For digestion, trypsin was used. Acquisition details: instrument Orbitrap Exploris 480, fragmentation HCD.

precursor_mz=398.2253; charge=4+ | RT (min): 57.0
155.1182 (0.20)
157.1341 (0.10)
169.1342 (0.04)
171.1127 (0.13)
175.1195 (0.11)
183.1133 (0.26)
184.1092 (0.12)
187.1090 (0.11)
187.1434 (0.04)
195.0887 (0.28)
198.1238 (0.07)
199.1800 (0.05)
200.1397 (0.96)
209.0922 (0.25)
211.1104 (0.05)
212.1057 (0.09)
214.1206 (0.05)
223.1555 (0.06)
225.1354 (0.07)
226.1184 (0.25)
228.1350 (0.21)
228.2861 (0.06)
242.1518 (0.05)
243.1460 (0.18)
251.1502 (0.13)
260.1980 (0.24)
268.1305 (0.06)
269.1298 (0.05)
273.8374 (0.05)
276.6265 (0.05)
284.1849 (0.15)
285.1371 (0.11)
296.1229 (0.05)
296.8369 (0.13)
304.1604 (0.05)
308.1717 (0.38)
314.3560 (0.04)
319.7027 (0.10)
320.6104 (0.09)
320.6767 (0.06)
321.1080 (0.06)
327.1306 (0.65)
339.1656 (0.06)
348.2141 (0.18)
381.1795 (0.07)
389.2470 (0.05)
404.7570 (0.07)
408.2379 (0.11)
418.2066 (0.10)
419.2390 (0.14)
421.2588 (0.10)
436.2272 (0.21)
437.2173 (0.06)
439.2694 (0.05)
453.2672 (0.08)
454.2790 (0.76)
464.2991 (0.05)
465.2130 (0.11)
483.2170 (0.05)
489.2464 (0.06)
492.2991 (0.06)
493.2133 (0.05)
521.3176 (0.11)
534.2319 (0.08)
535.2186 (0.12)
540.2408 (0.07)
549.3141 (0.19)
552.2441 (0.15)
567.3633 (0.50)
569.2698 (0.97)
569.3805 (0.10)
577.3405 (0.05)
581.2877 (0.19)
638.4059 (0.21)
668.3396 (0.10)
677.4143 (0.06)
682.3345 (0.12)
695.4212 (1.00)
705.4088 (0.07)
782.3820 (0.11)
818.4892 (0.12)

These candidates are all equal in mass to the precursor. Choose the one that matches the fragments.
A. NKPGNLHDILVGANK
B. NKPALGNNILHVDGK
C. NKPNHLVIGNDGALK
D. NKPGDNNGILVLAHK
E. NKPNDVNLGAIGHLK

Selected: E, NKPNDVNLGAIGHLK. How many b and y ions does each candidate match? 1 for A, 1 for B, 2 for C, 3 for D and 14 for E.

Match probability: 99%
Fragment assignments: 260.1980 y2, 454.2790 y4, 567.3633 y5, 284.1849 y5++, 638.4059 y6, 319.7027 y6++, 695.4212 y7, 348.2141 y7++, 404.7570 y8++, 243.1460 b2, 569.2698 b5, 285.1371 b5++, 668.3396 b6, 782.3820 b7, 453.2672 y9-NH3++, 225.1354 b2-H2O, 226.1184 b2-NH3, 436.2272 b4-H2O, 437.2173 b4-NH3, 552.2441 b5-NH3, 276.6265 b5-NH3++, 171.1127 internal LG, 184.1092 internal PN-CO, 195.0887 internal GH, 200.1397 internal NL-CO, 212.1057 internal PN, 214.1206 internal VN, 223.1555 internal HL-CO, 228.1350 internal NL, 242.1518 internal LGA, 251.1502 internal HL, 308.1717 internal IGH, 327.1306 internal PND, 421.2588 internal IGHL, 540.2408 internal PNDVN